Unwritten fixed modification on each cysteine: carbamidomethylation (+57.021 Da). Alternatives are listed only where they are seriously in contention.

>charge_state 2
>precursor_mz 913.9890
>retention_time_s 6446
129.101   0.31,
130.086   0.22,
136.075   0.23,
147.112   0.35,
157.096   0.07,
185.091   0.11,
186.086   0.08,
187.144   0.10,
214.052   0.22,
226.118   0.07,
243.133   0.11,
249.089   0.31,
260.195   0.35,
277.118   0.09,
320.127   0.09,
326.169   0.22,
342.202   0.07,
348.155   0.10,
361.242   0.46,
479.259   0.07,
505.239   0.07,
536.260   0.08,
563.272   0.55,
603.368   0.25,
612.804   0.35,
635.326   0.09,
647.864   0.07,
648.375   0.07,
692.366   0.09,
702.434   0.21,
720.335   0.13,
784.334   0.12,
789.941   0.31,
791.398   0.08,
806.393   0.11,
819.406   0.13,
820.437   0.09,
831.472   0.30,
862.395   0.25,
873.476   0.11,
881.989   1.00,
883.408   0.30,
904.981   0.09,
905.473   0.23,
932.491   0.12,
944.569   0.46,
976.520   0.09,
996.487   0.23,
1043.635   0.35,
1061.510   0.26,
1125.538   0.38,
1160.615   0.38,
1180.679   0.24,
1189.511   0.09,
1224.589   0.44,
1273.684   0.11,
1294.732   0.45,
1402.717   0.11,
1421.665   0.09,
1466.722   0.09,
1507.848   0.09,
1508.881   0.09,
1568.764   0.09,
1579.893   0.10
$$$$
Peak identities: 147.11 (y1) | 260.20 (y2) | 361.24 (y3) | 603.37 (y5) | 702.43 (y6) | 831.47 (y7) | 944.57 (y8) | 1043.64 (y9) | 1180.68 (y10) | 1294.73 (y11) | 647.86 (y11++) | 1507.85 (y14) | 789.94 (y15++) | 249.09 (b2) | 320.13 (b3) | 784.33 (b8) | 883.41 (b9) | 996.49 (b10) | 1125.54 (b11) | 563.27 (b11++) | 1224.59 (b12) | 612.80 (b12++) | 1466.72 (b14) | 129.10 (y1-H2O) | 130.09 (y1-NH3) | 185.09 (b2-CH4SO) | 720.34 (b8-CH4SO) | 819.41 (b9-CH4SO) | 932.49 (b10-CH4SO) | 1273.68 (b13-CH4SO) | 1402.72 (b14-CH4SO) | 881.99 (parent-CH4SO++) | 904.98 (parent-H2O++) | 905.47 (parent-NH3++) | 157.10 (int(GV)) | 186.09 (int(AGG)) | 243.13 (int(IE)) | 342.20 (int(VIE)) | 479.26 (int(HVIE))
Shortlist:
1. TM[+15.9949]AGGVNHVIEVLETIK | near certain, 99%
Calculated mass: 1825.9608 Da
Mass error: +1.5 ppm
Intensity explained: 75%
Bond coverage: 12 of 16
Taxon: Mytilus edulis
Order not shown by the fragments: T1-M2, G4-V6, L13-E14

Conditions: The sample analysed here came from Mytilus edulis. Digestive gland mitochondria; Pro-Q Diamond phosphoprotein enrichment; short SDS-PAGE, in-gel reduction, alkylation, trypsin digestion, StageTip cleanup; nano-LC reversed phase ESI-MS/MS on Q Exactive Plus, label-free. The sample: material: digestive gland mitochondria; extract: phosphoprotein enrichment; treatment: normoxic control. The proteins had been digested by trypsin.